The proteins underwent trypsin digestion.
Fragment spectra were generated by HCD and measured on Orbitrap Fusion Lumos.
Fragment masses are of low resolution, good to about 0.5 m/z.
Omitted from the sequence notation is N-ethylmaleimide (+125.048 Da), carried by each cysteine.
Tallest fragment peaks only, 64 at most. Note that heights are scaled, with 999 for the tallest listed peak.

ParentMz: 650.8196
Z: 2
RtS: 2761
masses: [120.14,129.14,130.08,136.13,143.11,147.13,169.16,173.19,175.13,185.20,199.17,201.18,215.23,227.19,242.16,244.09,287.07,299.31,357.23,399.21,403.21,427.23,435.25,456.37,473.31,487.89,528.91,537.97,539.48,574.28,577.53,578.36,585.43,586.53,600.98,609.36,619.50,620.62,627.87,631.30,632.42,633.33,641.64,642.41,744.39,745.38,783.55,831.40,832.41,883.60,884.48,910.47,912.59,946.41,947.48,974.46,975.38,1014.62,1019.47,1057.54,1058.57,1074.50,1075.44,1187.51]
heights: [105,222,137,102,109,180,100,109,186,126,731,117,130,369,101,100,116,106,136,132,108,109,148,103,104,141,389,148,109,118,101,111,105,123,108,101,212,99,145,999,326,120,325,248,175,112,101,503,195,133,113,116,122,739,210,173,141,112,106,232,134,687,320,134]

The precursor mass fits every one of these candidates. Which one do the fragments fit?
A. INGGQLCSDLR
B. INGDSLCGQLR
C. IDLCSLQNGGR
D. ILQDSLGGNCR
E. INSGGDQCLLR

D fits best. Matching the b and y ions to the spectrum gives 4 for A, 3 for B, 3 for C, 12 for D and 2 for E.

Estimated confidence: 99%
Peak identities:
631.30: y5+
946.41: y8+
199.17: a2+
1074.50: y9+
831.40: y7+
528.91: y9-H2O++
227.19: b2+
632.42: y5+ M+1
641.64: precursor-H2O++
1075.44: y9+ M+1
947.48: y8+ M+1
832.41: y7+ M+1
175.13: y1+
744.39: y6+
537.97: y9++
1187.51: y10+
574.28: y4+
403.21: y2+